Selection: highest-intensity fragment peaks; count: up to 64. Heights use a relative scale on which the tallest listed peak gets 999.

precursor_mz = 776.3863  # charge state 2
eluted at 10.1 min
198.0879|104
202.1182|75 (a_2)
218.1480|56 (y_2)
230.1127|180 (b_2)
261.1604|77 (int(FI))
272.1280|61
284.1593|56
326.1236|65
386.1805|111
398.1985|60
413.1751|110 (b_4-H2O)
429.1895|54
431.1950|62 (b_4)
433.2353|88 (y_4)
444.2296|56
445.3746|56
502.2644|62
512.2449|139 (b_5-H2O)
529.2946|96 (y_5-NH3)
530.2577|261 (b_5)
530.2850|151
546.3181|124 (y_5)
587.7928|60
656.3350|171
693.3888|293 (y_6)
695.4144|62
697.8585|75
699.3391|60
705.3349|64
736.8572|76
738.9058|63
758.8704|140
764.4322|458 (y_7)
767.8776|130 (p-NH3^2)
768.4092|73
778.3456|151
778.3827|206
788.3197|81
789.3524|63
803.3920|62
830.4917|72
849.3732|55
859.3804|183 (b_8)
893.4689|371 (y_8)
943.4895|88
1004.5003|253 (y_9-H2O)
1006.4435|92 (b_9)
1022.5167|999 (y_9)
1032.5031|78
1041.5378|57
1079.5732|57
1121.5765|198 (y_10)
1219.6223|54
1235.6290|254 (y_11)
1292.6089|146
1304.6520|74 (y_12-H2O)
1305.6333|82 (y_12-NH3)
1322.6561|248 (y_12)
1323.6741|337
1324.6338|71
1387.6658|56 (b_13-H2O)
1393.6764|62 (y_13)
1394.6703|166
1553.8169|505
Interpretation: (cam)-TASNVEEAFINTAK (60%)
Measured neutral mass: 1550.758 Da

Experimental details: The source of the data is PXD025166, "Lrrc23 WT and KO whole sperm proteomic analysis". Sample species: Mus musculus. Sample details: material: sperm; genotype: wild type; extract: urea lysate, trypsin digest. Digest: trypsin. Instrument of acquisition: timsTOF Pro.